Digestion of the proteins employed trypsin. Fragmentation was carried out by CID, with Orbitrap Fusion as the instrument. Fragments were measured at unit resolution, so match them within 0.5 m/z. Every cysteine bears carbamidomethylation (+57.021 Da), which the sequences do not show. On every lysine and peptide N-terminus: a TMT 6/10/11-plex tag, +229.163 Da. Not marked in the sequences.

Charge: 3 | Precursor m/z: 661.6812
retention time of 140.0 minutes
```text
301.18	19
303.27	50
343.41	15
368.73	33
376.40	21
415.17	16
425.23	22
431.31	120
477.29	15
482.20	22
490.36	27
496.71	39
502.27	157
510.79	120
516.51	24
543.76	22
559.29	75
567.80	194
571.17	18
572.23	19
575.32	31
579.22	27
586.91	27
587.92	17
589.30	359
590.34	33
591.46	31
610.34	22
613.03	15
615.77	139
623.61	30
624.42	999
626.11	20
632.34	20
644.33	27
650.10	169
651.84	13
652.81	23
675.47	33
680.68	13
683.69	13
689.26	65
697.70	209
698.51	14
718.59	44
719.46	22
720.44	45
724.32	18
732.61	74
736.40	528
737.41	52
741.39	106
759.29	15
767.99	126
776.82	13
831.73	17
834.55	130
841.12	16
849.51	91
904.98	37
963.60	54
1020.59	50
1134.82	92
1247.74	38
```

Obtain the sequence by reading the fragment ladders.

The neutral mass is 1982.022 Da for the 3+ precursor at m/z 661.6812.

y series, read from the C-terminus, starting from water plus a proton (19.018):
y2 303.27: +284.25 = a gap that could be F + H, or H + M(+15.99), or Q + R
y3 431.31: +128.04 = Q
y4 502.27: +70.96 = A
y5 589.30: +87.03 = S
y6 736.40: +147.10 = F
y7 849.51: +113.11 = L/I
y8 963.60: +114.09 = N
Step from the last y ion to MH+: 1019.43 = residues not identified by this step

b ions, from the N-terminus, starting at a proton (1.007):
b2 490.36: +489.35 = a gap that could be E + M, or F + L/I, or L/I + M(+15.99), or P + Y, after taking off the terminal +229.16
b3 591.46: +101.10 = T
b4 720.44: +128.98 = E
b5 834.55: +114.11 = N
b6 1020.59: +186.04 = W
b7 1134.82: +114.23 = N
b8 1247.74: +112.92 = L/I

These steps get as far as [gap 489.35]TENWNLFSAQ[gap 284.25], leaving the gaps open. I and L are not distinguished.

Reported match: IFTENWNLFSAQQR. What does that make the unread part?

[+229.1629]-IF accounts for the 489.35 gap (calc. 489.315).
QR accounts for the 284.25 gap (calc. 284.160).
Peptide mass: 1982.021 Da (calculated).

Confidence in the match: almost certain
Marked peaks: 624.42 b8++; 736.40 y6; 589.30 y5; 697.70 b9++; 567.80 b7++; 502.27 y4; 615.77 b8-H2O++ or b8-NH3++; 834.55 b5; 767.99 b11-H2O++; 431.31 y3; 510.79 b6++; 741.39 b10++; 1134.82 b7; 849.51 y7; 732.61 b10-H2O++; 963.60 y8; 737.41 y6 M+1; 1020.59 b6; 303.27 y2; 720.44 b4; 1247.74 b8; 904.98 b13++; 368.73 y6++; 590.34 y5 M+1; 575.32 y9++; 591.46 b3; 490.36 b2; 425.23 y7++; 632.34 y10++